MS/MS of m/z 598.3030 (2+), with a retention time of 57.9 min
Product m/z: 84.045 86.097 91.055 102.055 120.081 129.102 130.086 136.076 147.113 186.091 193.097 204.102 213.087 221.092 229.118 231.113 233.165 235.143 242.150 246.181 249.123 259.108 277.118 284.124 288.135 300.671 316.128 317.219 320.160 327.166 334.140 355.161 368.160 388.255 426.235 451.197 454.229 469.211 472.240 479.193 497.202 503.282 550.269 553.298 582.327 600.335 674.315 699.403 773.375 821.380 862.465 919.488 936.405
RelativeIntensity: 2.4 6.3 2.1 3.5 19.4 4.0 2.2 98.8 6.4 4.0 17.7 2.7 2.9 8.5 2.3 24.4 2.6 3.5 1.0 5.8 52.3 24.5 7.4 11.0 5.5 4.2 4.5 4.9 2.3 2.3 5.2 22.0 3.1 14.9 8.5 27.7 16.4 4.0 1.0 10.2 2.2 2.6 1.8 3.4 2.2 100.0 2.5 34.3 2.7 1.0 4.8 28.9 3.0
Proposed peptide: EFGYVPDAAVK
Chance of being right: 0.99
Could also be: none
Formula: C56H82N12O17
Theoretical neutral mass: 1194.5921 Da
Mass error: -0.5 ppm
Matched intensity: 83%
Bonds covered: 9 of 10
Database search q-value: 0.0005
Neutral mass: 1194.591 Da
Residues whose order the peaks leave open: E1-F2
Matched peaks: Imm-E-H2O 84.05, a1 102.06, Imm-F 120.08, y1-H2O 129.10, y1-NH3 130.09, Imm-Y 136.08, y1 147.11, internal-GY-CO 193.10, internal-PD 213.09, internal-GY 221.09, internal-AAV 242.15, y2 246.18, a2 249.12, b2-H2O 259.11, b2 277.12, internal-PDA 284.12, y6 2+ 300.67, b3-H2O 316.13, y3 317.22, internal-GYV 320.16, b3 334.14, internal-PDAA 355.16, internal-FGY 368.16, y4 388.26, internal-PDAAV 454.23, a4 469.21, b4-H2O 479.19, b4 497.20, y5 503.28, y6-H2O 582.33, y6 600.34, y7 699.40, y8 862.47, y9 919.49

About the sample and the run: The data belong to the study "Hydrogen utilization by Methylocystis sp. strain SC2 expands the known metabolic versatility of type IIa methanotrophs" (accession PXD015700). The sample was prepared from Methylocystis hydrogenophila. Sample conditions: strain: SC2; material: cells. Proteolytic enzyme: trypsin. Instrument = Q Exactive.